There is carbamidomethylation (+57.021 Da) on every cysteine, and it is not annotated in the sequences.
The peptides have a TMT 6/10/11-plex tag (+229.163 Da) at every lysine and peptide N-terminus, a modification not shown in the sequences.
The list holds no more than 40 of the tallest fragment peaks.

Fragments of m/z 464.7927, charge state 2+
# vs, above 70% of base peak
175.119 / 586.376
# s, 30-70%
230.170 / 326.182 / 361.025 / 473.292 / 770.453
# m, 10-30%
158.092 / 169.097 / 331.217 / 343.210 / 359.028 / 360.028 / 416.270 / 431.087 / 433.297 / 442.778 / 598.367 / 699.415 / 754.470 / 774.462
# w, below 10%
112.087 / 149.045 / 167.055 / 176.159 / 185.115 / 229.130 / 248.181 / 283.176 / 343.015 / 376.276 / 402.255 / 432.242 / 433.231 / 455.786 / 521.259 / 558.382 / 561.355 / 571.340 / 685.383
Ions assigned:
175.12 y1 +R
343.21 y3 +PA
598.37 y6 +AAI
331.22 b1 +T
402.26 b2 +A
473.29 b3 +A
586.38 b4 +I
754.47 b6 +PA
158.09 y1-NH3
229.13 y2-NH3
326.18 y3-NH3
558.38 a4
455.79 p-H2O++
169.10 internal-PA
112.09 imm R-NH3
230.17 cleaved tag
Likeliest peptide: TAAIPAR (prob. 95%)
PTMs: only the fixed ones | Elemental formula: C38[13C]4H74N11[15N]O11 | Monoisotopic mass: 927.5705 Da | Precursor mass error: +0.4 ppm | Share of listed intensity explained: 58% | Bond coverage: 5 of 6 | From protein: Orotidine 5'-phosphate decarboxylase (pyrF, A0ABX6NIA8) | Residues: 2-8 | Organism: Oceanidesulfovibrio marinus | Observed mass: 927.571 Da | Stretches of unproven order: P5-A6

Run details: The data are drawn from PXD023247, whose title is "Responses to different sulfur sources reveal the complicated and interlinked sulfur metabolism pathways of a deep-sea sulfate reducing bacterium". The sample is from Oceanidesulfovibrio marinus. Sample details: run type: fraction series; strain: CS1; material: cells. Protease used: trypsin. The instrument was Q Exactive Plus, and the fragmentation method was HCD.